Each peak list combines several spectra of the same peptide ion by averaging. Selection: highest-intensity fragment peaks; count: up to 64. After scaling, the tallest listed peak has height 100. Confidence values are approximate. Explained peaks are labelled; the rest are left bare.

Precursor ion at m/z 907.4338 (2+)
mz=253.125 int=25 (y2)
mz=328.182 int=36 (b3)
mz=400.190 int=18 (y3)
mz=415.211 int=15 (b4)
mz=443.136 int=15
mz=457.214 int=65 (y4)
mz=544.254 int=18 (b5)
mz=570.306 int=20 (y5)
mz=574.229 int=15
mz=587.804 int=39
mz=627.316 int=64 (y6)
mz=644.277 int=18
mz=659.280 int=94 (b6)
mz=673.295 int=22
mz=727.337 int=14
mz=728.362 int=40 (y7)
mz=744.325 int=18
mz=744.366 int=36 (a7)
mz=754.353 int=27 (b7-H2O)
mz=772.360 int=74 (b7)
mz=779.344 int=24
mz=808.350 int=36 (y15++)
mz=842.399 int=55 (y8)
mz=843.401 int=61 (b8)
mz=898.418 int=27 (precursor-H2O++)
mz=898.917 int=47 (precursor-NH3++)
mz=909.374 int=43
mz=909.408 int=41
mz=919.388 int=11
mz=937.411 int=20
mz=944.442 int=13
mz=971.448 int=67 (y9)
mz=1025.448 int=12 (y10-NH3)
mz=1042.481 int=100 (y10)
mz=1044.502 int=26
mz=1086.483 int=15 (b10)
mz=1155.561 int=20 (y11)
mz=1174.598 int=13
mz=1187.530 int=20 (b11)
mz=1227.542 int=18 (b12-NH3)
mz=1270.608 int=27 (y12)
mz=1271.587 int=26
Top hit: VVESEDIAENTGLGFPH
Chance of being right: 0.99
Not ruled out: n/a
PTMs: none | Backbone bonds with an ion: 14 of 16 | Order not shown by the fragments: P16-H17

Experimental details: The sample was sourced from Zea mays. These are CID spectra.